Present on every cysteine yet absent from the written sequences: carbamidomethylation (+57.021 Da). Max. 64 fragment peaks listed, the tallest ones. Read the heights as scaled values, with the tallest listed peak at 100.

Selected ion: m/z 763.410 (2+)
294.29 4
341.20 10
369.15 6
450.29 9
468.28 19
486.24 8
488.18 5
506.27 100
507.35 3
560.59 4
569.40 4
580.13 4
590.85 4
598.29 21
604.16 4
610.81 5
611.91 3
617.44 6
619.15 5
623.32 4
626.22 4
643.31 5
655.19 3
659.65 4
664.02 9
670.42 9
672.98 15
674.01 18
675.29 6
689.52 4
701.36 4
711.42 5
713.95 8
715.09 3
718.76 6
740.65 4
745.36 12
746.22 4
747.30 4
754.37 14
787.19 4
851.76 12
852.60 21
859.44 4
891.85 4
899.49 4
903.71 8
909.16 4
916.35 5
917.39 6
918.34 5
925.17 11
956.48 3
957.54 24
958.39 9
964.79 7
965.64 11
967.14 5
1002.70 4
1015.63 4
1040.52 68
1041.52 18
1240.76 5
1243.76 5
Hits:
#1 SVVTVPSSSLGTKTY (strong, 90%)
Calculated mass: 1524.8035 Da
Bond coverage: 6 of 14
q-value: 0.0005
Protein: Immunoglobulin heavy constant gamma 4 (IGHG4, P01861)
Species: Homo sapiens
Observed mass: 1524.805 Da
Order not shown by the fragments: S1-V3, T4-V5, P6-S7, S8-L10, G11-K13
Identified fragments:
b4-H2O 369.15
b5-H2O 468.28
b5 486.24
y5 569.40
b7 670.42
b14^2+ 672.98
parent-H2O^2+ 754.37
b10 957.54
b10 13C 958.39
y10 1040.52
y10 13C 1041.52
y12 1240.76
b13 1243.76

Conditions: The biological source of the sample is Homo sapiens. Conditions of this sample: method: Orbitrap Fusion Lumos, chymotrypsin digest, CID. The proteins were cleaved with chymotrypsin. Fragmented by CID. The fragment scans are low resolution (about ±0.5 m/z).